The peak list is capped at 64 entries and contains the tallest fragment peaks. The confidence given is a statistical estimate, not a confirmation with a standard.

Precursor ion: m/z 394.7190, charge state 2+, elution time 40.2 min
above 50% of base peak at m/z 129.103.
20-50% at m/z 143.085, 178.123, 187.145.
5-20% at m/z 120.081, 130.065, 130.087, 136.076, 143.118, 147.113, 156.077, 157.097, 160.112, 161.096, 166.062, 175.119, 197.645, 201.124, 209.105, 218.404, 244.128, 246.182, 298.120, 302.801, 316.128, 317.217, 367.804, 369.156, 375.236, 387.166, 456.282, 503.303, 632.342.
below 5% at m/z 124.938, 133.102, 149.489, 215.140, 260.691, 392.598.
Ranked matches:
#1 GVEWAVK	99%
PTMs: none
Formula: C37H57N9O10
Matched intensity: 39%
Bond coverage: 5 of 6
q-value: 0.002
Fragment assignments:
m/z 147.11: y1
m/z 246.18: y2
m/z 317.22: y3
m/z 503.30: y4
m/z 632.34: y5
m/z 157.10: b2
m/z 130.09: y1-NH3
m/z 129.10: a2
m/z 369.16: internal EWA-H2O
m/z 387.17: internal EWA

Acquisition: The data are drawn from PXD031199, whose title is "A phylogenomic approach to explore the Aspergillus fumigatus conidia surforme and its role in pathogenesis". The proteins were cleaved with trypsin. Recorded on Q Exactive HF.